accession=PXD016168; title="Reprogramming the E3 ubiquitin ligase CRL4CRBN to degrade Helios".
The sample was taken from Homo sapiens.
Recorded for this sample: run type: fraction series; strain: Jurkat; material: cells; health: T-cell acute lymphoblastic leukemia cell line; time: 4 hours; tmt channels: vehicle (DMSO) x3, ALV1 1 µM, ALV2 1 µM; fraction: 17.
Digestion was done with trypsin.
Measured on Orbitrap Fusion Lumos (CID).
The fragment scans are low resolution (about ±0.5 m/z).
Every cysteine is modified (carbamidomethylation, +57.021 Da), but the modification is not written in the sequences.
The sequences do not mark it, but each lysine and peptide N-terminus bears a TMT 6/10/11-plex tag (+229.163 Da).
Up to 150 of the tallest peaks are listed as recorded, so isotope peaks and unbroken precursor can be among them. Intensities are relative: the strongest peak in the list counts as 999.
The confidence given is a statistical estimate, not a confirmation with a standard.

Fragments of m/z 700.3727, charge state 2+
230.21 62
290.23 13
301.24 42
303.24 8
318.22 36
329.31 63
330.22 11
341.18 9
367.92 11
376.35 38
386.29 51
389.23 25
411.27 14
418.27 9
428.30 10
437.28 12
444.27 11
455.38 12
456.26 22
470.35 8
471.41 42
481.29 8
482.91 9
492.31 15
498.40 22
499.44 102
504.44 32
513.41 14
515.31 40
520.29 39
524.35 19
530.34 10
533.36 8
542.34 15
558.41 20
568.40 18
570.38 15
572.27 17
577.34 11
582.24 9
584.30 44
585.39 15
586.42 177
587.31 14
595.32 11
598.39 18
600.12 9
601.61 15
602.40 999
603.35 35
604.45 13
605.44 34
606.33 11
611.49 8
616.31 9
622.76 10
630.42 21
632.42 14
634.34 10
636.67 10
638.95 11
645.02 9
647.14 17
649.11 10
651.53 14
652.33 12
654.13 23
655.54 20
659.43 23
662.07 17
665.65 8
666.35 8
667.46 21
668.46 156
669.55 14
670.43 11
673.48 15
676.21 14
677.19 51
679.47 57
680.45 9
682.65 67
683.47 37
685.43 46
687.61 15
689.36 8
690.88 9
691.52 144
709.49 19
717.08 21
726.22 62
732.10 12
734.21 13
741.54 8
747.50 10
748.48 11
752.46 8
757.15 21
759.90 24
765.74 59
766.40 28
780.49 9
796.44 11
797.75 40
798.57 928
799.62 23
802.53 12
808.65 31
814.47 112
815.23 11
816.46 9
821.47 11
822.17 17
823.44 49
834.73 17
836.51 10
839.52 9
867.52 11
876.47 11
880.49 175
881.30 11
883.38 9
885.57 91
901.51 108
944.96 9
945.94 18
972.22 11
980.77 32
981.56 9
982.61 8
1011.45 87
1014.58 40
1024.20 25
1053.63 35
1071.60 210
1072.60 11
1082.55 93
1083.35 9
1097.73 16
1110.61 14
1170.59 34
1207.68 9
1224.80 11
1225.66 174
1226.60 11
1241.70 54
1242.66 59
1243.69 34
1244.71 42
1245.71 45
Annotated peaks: 515.31: y5, 602.40: y6, 814.47: y8, 901.51: y9, 1014.58: y10, 1071.60: y11, 329.31: b1, 386.29: b2, 499.44: b3, 586.42: b4, 683.47: b5, 798.57: b6, 885.57: b7, 1225.66: b11, 498.40: y5-NH3, 584.30: y6-H2O, 301.24: a1, 471.41: a3, 691.52: p-H2O^2+, 587.31: b4 isotope, 603.35: y6 isotope, 799.62: b6 isotope, 1072.60: y11 isotope, 1226.60: b11 isotope
Likeliest peptide: VGLSPDSPAGDR - firm
Monoisotopic mass: 1398.7306 Da | Backbone bonds with an ion: 8 of 11 | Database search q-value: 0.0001 | Protein match: Caskin-2 (CASKIN2, Q8WXE0) | Residues: 390-401 | Observed mass: 1398.731 Da